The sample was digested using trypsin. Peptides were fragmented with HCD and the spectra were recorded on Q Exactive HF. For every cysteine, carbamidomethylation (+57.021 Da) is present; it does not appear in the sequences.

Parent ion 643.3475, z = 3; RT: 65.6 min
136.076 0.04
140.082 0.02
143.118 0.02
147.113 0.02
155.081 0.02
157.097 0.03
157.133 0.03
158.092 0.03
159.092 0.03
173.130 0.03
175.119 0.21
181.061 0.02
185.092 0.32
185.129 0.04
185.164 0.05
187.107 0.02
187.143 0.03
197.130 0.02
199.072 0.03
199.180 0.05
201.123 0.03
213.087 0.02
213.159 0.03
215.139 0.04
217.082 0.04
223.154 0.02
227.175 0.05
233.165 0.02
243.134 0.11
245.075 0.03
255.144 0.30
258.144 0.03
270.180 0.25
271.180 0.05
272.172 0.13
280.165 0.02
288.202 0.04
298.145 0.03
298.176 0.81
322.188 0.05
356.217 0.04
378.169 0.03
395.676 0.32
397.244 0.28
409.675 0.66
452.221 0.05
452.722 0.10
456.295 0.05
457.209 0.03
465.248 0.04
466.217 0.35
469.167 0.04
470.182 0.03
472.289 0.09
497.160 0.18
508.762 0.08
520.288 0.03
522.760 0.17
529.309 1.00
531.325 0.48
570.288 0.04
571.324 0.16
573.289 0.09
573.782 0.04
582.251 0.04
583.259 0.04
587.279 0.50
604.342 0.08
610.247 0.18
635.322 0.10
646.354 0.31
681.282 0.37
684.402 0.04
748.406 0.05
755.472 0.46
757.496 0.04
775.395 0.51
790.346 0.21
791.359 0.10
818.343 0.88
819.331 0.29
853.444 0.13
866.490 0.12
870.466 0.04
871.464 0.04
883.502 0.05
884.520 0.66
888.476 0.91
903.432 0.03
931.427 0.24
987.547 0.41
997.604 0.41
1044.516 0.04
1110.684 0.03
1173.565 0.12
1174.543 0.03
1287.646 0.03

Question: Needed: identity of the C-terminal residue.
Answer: It is arginine (R).

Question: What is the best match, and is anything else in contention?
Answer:
1. DEDHIAHIIELLGSIPR	confident

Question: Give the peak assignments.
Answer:
m/z 529.309: y5
m/z 818.343: b7
m/z 298.176: int SIP
m/z 409.675: b7(2+)
m/z 884.520: y8
m/z 587.279: b10(2+)
m/z 755.472: y7
m/z 997.604: y9
m/z 681.282: b6
m/z 466.217: b8(2+)
m/z 255.144: y2-NH3
m/z 931.427: b8
m/z 175.119: y1
m/z 790.346: a7
m/z 497.160: b4
m/z 610.247: b5
m/z 522.760: b9(2+)
m/z 272.172: y2
m/z 1173.565: b10
m/z 243.134: int IE
m/z 472.289: y4
m/z 199.180: int II-CO
m/z 227.175: int II
m/z 322.188: int HIA
m/z 1044.516: b9
m/z 185.129: int IA
m/z 582.251: a5
m/z 217.082: a2
m/z 356.217: int IIE
m/z 469.167: a4
m/z 215.139: int IE-CO
m/z 1110.684: y10
m/z 903.432: a8
m/z 158.092: y1-NH3
m/z 258.144: int LGS
m/z 173.130: int SI-CO
m/z 457.209: b8-H2O(2+)
m/z 157.133: int IA-CO
m/z 201.123: int SI
m/z 245.075: b2
m/z 280.165: int SIP-H2O

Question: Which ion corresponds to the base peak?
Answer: At m/z 529.309 the ion is y5, which denotes the last 5 residues (GSIPR), charge 1+.

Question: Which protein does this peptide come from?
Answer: SRSF protein kinase 2 (SRPK2, P78362), residues 595 to 611.

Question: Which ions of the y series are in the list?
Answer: y1, y2, y4, y5, y7, y8, y9 and y10.